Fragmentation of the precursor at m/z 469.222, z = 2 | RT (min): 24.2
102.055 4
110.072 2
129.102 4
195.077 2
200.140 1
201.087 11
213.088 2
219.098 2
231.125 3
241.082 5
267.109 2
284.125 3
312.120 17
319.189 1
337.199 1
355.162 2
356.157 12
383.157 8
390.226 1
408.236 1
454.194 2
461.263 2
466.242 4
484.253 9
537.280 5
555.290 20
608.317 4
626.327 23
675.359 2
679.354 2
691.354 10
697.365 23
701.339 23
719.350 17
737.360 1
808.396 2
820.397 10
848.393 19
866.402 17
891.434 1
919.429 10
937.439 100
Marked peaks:
imm(E): 102.055
imm(H): 110.072
int AK: 200.140
y(2)-H2O: 201.087
a(2): 213.088
y(2): 219.098
b(2): 241.082
int HE: 267.109
a(3): 284.125
b(3): 312.120
int AKH: 337.199
a(4): 355.162
y(3): 356.157
b(4): 383.157
int AAKH: 408.236
b(5): 454.194
y(4)-H2O: 466.242
y(4): 484.253
y(5)-H2O: 537.280
y(5): 555.290
y(6)-H2O: 608.317
y(6): 626.327
y(7)-H2O: 679.354
a(7): 691.354
y(7): 697.365
b(7)-H2O: 701.339
b(7): 719.350
y(8)-H2O: 808.396
a(8): 820.397
b(8): 848.393
parent: 937.439
Sequence: [Gln->pyro-Glu]-QEAAAKHEA
ID confidence: high
Formula: C39H60N12O15
Explained intensity: 88%
Bond coverage: 7 of 8
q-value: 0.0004
Protein: Major vault protein (MVP, Q14764)

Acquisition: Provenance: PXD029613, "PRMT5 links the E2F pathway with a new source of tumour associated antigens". Sample species: Homo sapiens. Recorded for this sample: strain: HCT116; material: colon cancer cells. Protease: none. These spectra were measured on Orbitrap Fusion Lumos.